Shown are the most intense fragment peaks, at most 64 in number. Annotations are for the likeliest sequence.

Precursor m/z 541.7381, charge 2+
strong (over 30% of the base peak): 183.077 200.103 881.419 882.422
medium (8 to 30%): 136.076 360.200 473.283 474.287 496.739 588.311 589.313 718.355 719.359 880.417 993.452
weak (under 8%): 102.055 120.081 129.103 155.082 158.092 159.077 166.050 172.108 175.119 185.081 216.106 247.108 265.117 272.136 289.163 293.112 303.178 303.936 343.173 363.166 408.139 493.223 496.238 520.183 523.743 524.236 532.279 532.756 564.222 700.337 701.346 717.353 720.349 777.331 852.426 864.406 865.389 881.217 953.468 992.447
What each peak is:
175.119  y1 +R
564.222  y4 +NC(cam)D
777.331  y7 +GGV
159.077  b2 +TG
363.166  b4 +FG
158.092  y1-NH3
272.136  y2-H2O
120.081  imm. F
Proposed peptide: TGFGGVNC(cam)DR, highly likely
Molecular formula: C43H67N15O16S; Theoretical neutral mass: 1081.4611 Da; Precursor mass error: +0.5 ppm; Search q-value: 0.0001; Source protein: Laminin subunit alpha-2 (Lama2, Q60675); Residues: 442-451; Species: Mus musculus; Observed mass: 1081.462 Da
Looks chimeric with: AQYEDIANR/2 at m/z 540.26, with b2 200.103, y2 289.163, y3 360.200, y4 473.283, y5 588.311, y6 717.353, y7 880.417

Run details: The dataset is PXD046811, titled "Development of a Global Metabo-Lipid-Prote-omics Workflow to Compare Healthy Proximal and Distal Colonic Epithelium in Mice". Sample organism: Mus musculus. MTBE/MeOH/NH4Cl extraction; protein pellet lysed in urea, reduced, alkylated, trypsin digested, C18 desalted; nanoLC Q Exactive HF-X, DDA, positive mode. The sample: genotype: wild type; health: healthy. Protease used: trypsin. The measurements used Q Exactive HF-X as the mass spectrometer and HCD for fragmentation.